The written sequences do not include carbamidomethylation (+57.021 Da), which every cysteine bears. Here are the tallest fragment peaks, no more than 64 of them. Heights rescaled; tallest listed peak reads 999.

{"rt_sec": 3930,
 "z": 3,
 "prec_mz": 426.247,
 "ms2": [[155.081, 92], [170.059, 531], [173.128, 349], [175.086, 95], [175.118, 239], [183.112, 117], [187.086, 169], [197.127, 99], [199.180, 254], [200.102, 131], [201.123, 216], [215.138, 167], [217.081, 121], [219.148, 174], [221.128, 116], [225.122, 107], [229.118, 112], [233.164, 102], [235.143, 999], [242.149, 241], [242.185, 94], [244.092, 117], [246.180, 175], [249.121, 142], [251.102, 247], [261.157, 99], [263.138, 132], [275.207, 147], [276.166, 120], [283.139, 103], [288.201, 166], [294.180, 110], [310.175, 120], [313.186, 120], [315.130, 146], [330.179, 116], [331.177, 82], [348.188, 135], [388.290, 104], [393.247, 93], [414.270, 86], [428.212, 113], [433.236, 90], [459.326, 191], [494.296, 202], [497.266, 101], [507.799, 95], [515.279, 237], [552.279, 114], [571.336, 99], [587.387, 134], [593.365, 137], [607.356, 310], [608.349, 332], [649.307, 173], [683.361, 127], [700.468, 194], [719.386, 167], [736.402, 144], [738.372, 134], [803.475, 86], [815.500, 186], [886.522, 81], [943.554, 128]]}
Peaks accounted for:
- 275.207: y2 +KK
- 388.290: y3 +L
- 459.326: y4 +A
- 587.387: y5 +Q
- 700.468: y6 +L
- 815.500: y7 +D
- 943.554: y9 +GA
- 507.799: y10 2+ +A
- 263.138: b2 +YV
- 235.143: a2
- 200.102: internal-AGA
- 244.092: internal-GAD
- 313.186: internal-LQA
- 315.130: internal-AGAD
- 428.212: internal-ADLQ
Possible peptides:
* YVAGADLQALKK (prob. 0.99)
Mods: none; Intensity explained: 28%; Cleavage: one end was not made by the enzyme; Order not fixed by the main ion series: Y1-V2, G4-A5

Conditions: The enzyme used for digestion was trypsin. Spectra from Q Exactive.